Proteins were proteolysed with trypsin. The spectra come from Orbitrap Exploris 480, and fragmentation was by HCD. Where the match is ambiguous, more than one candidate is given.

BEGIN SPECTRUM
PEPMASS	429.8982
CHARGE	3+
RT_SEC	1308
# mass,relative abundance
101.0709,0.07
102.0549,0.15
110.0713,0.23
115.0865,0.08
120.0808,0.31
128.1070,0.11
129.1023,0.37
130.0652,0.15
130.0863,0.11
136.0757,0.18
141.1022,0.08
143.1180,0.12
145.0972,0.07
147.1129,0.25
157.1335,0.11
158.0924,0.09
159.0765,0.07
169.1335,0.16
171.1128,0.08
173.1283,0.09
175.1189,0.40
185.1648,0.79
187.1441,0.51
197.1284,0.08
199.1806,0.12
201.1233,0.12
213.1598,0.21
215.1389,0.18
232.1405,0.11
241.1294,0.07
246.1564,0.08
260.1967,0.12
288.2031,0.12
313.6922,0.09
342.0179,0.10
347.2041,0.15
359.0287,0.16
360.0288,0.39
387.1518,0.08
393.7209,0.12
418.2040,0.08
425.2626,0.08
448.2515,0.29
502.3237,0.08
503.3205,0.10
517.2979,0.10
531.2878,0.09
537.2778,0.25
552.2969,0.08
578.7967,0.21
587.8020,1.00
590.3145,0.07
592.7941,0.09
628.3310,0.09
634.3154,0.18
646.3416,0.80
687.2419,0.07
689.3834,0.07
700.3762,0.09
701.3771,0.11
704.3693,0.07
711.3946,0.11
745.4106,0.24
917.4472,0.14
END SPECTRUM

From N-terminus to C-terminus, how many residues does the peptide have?
11 residues.

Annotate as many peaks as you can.
102.05 (imm. E), 158.09 (y1-NH3), 175.12 (y1), 187.14 (a2), 197.13 (b2-H2O), 215.14 (b2), 246.16 (y2), 347.20 (y3), 448.25 (y4), 537.28 (y9²⁺), 578.80 (y10-H2O²⁺), 587.80 (y10²⁺), 634.32 (y6), 711.39 (b6), 917.45 (y8)

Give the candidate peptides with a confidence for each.
LTRPWGETTAR, 99%

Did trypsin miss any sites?
Missed cleavages: none.

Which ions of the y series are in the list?
y1, y2, y3, y4, y6, y8, y9 and y10.